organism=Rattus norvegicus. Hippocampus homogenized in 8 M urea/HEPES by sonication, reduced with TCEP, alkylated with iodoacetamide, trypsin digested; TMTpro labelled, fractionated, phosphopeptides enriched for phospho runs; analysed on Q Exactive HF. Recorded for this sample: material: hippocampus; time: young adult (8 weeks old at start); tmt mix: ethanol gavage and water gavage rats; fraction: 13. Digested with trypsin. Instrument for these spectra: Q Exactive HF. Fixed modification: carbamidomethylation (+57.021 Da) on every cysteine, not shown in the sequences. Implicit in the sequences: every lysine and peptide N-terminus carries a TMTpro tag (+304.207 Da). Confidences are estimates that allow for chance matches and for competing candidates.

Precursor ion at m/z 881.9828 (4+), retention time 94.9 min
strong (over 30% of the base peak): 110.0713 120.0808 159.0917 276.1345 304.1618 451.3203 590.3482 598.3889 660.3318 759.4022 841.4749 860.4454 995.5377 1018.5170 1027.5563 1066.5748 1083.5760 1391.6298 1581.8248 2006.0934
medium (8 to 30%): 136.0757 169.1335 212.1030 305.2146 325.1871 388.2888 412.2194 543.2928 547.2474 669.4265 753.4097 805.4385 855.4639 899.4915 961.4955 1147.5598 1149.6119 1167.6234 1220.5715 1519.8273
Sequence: EGVYELATFQMKPGGPALWGDAFK [90%]
PTMs: only the fixed ones
Share of listed intensity explained: 52%
Bonds covered: 11 of 23
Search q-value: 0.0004
Neutral mass: 3523.902 Da
What each peak is: 120.0808: imm F, 136.0757: imm Y, 159.0917: imm W, 212.1030: internal PGG, 276.1345: internal FQ, 305.2146: tag ion, 451.3203: y1, 590.3482: b3, 598.3889: y2, 669.4265: y3, 753.4097: b4, 841.4749: y5, 995.5377: b6, 1027.5563: y6, 1066.5748: b7, 1149.6119: b8-H2O, 1167.6234: b8, 1519.8273: y12, 2006.0934: b12